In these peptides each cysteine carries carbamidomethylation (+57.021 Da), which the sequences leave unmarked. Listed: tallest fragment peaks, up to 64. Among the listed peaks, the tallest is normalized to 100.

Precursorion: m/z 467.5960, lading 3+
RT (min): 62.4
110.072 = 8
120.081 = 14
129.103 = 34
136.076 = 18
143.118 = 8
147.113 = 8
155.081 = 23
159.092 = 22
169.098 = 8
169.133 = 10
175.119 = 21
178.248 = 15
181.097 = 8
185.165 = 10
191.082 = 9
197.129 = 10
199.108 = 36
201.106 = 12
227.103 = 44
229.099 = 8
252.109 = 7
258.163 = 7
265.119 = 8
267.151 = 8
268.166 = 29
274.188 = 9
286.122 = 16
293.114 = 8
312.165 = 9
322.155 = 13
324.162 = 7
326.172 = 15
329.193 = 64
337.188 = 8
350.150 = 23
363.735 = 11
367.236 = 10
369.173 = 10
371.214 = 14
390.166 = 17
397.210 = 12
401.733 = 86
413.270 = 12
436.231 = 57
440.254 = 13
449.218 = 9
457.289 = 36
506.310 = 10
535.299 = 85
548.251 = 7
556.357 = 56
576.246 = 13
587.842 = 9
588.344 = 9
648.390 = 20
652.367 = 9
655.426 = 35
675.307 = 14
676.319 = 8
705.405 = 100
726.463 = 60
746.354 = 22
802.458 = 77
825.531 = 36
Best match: PEYWVAVVKPGR
ID confidence: very high
Next best: none
Chemical formula: C67H101N17O16
Precursor mass error: +3.5 ppm
Share of listed intensity explained: 45%
Bond coverage: 10 of 11
Source protein: Large ribosomal subunit protein uL16 (rplP, Q2RFQ4)
Protein positions: 90-101
Precursor neutral mass: 1399.766 Da
Residues whose order the peaks leave open: P10-G11
What each peak is:
  136.076 imm(Y)
  155.081 internal-PG
  159.092 imm(W)
  175.119 y1
  199.108 a2
  227.103 b2
  265.119 internal-EY-CO
  293.114 internal-EY
  312.165 y3-NH3
  322.155 internal-YW-CO
  329.193 y3
  350.150 internal-YW
  363.735 y7(2+)
  390.166 b3
  413.270 y8(2+)
  449.218 internal-YWV
  457.289 y4
  506.310 y9(2+)
  548.251 a4
  556.357 y5
  576.246 b4
  587.842 y10(2+)
  588.344 y10(2+)+i
  652.367 y11(2+)
  655.426 y6
  726.463 y7
  746.354 b6
  825.531 y8

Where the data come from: The analysed material came from Moorella thermoacetica ATCC 39073. Recorded for this sample: strain: ATCC 39073. The proteins were cleaved with trypsin. Instrument: Orbitrap Fusion Lumos; fragmentation: HCD.